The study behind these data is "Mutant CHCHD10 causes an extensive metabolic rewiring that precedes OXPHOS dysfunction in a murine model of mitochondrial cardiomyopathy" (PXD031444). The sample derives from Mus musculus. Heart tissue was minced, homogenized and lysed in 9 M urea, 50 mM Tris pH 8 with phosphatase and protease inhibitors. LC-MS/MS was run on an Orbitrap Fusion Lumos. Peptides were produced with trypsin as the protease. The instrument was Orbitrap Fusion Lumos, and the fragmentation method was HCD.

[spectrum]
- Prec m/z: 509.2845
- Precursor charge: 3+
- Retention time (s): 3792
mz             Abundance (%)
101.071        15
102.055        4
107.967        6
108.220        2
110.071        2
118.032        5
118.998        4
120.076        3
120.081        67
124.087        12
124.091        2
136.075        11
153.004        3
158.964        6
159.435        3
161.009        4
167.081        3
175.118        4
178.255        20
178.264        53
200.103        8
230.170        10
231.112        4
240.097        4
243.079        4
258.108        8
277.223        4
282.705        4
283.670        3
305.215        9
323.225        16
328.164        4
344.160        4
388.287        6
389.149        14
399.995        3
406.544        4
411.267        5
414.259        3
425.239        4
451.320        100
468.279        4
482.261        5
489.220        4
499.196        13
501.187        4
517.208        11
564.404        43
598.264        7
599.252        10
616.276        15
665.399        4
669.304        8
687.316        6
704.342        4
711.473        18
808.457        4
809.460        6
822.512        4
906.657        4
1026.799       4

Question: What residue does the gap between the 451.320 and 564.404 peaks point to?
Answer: gap=113.084; residue=leucine or isoleucine (L/I); residue mass=113.084

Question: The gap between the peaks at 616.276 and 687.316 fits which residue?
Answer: With a residue mass of 71.037, alanine (A) matches the gap of 71.040.

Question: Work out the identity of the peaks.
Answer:
451.32,y1
564.40,y2
282.71,y2(2+)
711.47,y3
389.15,b3
517.21,b4
616.28,b5
687.32,b6
822.51,y4-NH3
243.08,b2-NH3
499.20,b4-H2O
598.26,b5-H2O
599.25,b5-NH3
669.30,b6-H2O
101.07,a1
200.10,internal AQ
240.10,internal EQ-H2O
258.11,internal EQ
102.06,immonium E
120.08,immonium F
305.22,whole tag

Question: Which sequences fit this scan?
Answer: QMEQVAQFLK(tmtpro)
Match confidence: 0.99
Alternative assignments: none